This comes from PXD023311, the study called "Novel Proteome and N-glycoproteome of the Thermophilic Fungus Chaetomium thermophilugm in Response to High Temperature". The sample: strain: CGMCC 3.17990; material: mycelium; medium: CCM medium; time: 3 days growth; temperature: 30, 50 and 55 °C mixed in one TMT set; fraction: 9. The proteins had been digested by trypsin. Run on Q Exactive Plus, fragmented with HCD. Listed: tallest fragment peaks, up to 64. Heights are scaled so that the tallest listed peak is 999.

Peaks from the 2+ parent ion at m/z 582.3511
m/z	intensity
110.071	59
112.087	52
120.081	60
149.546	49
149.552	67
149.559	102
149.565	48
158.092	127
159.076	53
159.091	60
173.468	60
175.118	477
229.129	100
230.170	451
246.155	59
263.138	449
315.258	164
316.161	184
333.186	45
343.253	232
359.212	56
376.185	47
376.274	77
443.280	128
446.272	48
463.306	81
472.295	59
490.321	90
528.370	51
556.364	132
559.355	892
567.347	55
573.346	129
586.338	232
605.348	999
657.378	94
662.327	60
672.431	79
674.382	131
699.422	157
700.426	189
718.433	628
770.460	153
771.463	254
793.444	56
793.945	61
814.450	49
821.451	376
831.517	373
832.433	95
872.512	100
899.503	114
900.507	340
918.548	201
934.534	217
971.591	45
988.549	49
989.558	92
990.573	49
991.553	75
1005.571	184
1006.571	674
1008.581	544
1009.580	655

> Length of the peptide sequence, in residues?
Number of residues: 8.

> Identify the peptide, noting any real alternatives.
(+229.16)-LFDLISAR - confident

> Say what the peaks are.
immonium R-NH3 = 112.087, immonium F = 120.081, y1-NH3 = 158.092, internal-SA = 159.076, y1 = 175.118, y2-NH3 = 229.129, whole tag = 230.170, y2 = 246.155, a1 = 315.258, y3-NH3 = 316.161, y3 = 333.186, b1 = 343.253, internal-FDL = 376.185, y4 = 446.272, b2 = 490.321, y5 = 559.355, p-H2O(2+) = 573.346, b3 = 605.348, y6 = 674.382, b4-H2O = 700.426, b4 = 718.433, y7 = 821.451, b5 = 831.517, b6 = 918.548

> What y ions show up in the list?
y1, y2, y3, y4, y5, y6 and y7.

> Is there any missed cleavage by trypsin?
Missed sites: 0.

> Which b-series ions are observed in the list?
b1, b2, b3, b4, b5 and b6.